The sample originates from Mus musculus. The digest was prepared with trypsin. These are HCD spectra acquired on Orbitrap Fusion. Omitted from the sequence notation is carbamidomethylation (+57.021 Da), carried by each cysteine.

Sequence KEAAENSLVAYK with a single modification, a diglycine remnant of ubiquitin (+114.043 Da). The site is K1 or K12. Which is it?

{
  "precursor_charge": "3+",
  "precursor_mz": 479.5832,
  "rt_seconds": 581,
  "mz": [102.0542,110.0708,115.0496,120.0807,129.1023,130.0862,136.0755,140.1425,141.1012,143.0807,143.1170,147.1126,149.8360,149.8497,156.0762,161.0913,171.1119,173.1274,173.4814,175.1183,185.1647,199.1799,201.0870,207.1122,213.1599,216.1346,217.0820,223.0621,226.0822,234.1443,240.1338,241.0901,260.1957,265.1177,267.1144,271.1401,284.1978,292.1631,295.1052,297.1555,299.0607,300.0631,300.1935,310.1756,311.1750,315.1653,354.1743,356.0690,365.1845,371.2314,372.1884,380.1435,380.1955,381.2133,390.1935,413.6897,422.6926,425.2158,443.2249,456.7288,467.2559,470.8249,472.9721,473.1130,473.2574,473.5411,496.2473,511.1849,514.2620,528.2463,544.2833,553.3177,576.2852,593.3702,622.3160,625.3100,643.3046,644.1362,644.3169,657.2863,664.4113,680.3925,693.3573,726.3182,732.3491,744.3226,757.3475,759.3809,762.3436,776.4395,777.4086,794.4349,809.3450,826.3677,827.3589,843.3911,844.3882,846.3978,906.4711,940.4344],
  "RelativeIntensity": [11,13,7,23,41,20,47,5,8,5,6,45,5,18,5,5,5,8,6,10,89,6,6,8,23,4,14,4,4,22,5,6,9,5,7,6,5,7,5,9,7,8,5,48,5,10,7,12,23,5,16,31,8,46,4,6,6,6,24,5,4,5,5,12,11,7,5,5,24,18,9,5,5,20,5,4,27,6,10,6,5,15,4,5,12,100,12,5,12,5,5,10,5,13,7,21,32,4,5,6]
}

y1 at 147.1126, y2 at 310.1756 and y3 at 381.2133: consistent with K1, not with K12. Site: K1. Peptide: K[GG]EAAENSLVAYK.

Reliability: 99%
Fragment annotation:
310.1756	y2
136.0755	imm Y
381.2133	y3
147.1126	y1
129.1023	y1-H2O
844.3882	b7
643.3046	b5
514.2620	b4
443.2249	b3
130.0862	y1-NH3
593.3702	y5
372.1884	b2
680.3925	y6
826.3677	b7-H2O
757.3475	b6
102.0542	imm E
794.4349	y7
315.1653	internal-NSL
297.1555	internal-NSL-H2O
354.1743	b2-H2O
827.3589	b7-NH3
292.1631	y2-H2O
425.2158	b3-H2O
940.4344	b8-NH3
413.6897	b7-H2O++
422.6926	b7++
496.2473	b4-H2O
777.4086	y7-NH3
300.1935	internal-SLV
371.2314	internal-SLVA
284.1978	internal-LVA